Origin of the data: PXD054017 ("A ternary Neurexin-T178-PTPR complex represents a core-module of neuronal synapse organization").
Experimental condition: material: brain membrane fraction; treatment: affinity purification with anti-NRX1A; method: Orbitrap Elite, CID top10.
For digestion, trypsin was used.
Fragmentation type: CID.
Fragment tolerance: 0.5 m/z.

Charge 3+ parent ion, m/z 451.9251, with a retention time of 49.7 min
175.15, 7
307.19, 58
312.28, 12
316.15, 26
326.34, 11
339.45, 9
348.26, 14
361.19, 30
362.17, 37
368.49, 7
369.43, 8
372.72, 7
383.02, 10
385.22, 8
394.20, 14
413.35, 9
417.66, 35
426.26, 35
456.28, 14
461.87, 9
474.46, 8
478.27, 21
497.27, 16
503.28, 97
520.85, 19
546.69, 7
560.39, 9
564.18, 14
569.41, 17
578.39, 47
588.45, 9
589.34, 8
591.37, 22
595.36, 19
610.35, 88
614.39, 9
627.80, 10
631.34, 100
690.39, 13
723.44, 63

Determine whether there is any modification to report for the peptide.
No modification to report.

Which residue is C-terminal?
R (arginine).

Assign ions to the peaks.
[(175.15, "y1"), (361.19, "y2"), (503.28, "y4"), (631.34, "y5"), (316.15, "y5^2+"), (372.72, "y6^2+"), (497.27, "b5"), (610.35, "b6"), (723.44, "b7"), (362.17, "b7^2+"), (426.26, "b8^2+"), (461.87, "b9^2+")]

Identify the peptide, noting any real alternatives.
KPAAELIQAAWR (0.99)

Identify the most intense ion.
Peak m/z 631.34 -> y5: the last 5 residues (QAAWR), charge 1+.